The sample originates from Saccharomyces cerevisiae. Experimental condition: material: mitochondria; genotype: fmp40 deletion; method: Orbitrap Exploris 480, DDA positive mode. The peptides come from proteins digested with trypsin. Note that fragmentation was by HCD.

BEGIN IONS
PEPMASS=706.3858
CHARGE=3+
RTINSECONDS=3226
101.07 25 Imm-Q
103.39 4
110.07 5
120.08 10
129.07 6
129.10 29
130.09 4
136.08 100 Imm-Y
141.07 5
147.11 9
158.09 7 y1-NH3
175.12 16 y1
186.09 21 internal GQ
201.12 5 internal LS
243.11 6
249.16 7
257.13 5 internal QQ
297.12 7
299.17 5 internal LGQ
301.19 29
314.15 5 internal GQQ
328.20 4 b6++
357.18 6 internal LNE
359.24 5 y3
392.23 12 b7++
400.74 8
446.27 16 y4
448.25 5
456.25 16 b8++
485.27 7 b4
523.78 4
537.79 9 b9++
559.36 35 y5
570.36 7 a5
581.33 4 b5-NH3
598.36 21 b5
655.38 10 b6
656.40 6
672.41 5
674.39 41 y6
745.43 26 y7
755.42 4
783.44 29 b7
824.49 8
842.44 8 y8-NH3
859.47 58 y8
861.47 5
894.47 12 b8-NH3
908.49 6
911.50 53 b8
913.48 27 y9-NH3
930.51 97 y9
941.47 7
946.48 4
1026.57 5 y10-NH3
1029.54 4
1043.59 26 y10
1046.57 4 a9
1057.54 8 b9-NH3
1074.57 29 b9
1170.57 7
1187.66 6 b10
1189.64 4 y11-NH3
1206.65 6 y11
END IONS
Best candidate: KLNELGQQYIANADLSALR
ID confidence: near certain
Other possibilities: n/a
Theoretical neutral mass: 2116.1277 Da
Explained intensity: 80%
Bond coverage: 14 of 18
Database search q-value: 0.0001
Protein: RNA-binding protein RMD9, mitochondrial (RMD9, P53140)
Species: Saccharomyces cerevisiae
Stretches of unproven order: K1-E4, A17-L18